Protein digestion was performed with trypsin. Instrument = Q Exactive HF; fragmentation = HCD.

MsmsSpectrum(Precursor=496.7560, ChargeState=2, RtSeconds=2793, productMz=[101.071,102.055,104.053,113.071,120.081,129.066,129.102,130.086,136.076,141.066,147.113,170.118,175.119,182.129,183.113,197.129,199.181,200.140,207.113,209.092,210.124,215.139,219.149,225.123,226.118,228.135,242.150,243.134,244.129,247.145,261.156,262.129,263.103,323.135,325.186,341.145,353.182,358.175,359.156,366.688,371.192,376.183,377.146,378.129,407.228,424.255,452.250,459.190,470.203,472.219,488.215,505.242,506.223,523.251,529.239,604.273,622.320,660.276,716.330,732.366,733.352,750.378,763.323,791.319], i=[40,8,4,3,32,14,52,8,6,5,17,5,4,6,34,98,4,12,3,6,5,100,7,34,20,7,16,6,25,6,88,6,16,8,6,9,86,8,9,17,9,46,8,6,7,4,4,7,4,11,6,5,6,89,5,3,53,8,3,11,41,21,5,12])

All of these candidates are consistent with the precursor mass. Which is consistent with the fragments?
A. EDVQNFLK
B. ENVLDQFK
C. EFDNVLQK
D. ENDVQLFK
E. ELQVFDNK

Candidate E: ELQVFDNK. b and y ions with a match: 3 for A, 1 for B, 1 for C, 1 for D and 9 for E.

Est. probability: 0.99
Peak annotations:
101.071,Q immonium
102.055,a1+
120.081,F immonium
129.102,y1-H2O+
130.086,y1-NH3+
147.113,y1+
200.140,int QV-CO
215.139,a2+
219.149,int VF-CO
225.123,b2-H2O+
228.135,int QV
242.150,int LQ
243.134,b2+
244.129,y2-NH3+
247.145,int VF
261.156,y2+
262.129,y4++
263.103,int FD
353.182,b3-H2O+
358.175,y3-H2O+
359.156,y3-NH3+
366.688,y6-H2O++
371.192,b3+
376.183,y3+
377.146,int FDN
452.250,b4-H2O+
505.242,y4-H2O+
506.223,y4-NH3+
523.251,y4+
622.320,y5+
733.352,y6-NH3+
750.378,y6+